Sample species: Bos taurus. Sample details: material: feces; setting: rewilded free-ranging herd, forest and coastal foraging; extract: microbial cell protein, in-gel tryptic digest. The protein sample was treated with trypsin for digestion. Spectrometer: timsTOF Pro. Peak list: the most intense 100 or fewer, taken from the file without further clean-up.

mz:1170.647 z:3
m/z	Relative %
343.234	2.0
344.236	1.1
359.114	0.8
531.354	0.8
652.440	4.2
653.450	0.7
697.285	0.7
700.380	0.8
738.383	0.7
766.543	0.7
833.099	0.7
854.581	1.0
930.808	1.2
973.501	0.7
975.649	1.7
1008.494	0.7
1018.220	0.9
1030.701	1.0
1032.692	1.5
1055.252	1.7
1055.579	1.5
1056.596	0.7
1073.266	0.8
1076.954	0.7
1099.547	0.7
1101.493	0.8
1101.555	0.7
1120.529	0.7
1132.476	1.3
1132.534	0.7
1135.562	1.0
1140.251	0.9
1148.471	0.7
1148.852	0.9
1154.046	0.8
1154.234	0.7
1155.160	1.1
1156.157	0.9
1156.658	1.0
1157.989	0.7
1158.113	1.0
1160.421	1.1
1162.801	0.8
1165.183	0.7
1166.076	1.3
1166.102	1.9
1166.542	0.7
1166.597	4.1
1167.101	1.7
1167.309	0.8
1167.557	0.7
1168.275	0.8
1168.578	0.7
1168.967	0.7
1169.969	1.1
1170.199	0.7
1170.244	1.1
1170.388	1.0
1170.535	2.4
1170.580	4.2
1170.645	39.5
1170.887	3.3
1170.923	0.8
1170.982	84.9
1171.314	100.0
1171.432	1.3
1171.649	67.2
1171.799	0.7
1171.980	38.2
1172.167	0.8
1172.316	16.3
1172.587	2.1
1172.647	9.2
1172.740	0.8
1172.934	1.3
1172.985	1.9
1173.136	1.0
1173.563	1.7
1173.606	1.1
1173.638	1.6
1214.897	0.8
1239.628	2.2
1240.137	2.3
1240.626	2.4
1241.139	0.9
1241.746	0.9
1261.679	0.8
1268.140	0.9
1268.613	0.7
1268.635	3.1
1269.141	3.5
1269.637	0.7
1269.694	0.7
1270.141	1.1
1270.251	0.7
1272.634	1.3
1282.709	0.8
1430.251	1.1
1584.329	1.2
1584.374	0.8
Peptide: YIAPTILTDVDPGTKVM[+15.9949]QEEIFGPILPIVPVK (low)
Observed mass: 3508.919 Da
Labelled peaks: 343.23 y3, 652.44 y6, 975.65 y9, 1032.69 y10, 1261.68 y23++, 1166.10 b21++, 1239.63 b22++, 1268.14 b23++, 1584.33 b29++, 1170.65 precursor+++, 653.45 y6 isotope, 1166.60 b21++ isotope, 1167.10 b21++ 2nd isotope, 1170.98 precursor+++ isotope, 1171.31 precursor+++ 2nd isotope, 1171.65 precursor+++ 3rd isotope, 1240.14 b22++ isotope